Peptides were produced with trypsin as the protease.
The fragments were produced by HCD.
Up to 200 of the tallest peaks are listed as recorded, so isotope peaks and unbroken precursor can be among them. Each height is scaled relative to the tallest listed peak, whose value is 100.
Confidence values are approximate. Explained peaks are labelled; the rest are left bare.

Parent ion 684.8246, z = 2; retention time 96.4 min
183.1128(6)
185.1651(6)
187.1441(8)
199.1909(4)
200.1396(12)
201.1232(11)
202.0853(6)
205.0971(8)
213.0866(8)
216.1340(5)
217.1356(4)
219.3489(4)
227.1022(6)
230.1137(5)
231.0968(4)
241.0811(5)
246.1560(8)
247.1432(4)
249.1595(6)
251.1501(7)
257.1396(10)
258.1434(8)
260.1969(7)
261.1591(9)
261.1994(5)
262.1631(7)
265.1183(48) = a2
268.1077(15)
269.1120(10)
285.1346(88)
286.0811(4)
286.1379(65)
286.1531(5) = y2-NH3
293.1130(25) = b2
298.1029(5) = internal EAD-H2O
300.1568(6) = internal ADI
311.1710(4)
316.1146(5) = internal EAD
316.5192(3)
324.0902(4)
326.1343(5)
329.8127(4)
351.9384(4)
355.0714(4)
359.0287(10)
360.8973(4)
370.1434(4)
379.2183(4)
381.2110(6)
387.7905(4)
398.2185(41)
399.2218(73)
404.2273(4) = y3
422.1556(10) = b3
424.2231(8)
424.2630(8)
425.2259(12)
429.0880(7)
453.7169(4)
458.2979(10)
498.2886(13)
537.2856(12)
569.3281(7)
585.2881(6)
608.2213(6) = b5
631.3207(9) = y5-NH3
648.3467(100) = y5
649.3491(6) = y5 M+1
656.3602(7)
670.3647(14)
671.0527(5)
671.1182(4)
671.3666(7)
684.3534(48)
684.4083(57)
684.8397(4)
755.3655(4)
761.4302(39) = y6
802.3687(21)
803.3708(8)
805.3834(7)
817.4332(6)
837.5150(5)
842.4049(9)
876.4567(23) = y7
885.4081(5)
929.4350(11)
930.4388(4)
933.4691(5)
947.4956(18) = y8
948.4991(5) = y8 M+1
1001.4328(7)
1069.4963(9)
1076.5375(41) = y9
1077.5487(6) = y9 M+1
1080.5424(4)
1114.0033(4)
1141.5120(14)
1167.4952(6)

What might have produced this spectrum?
YEEADIPFTQR (prob. 0.99)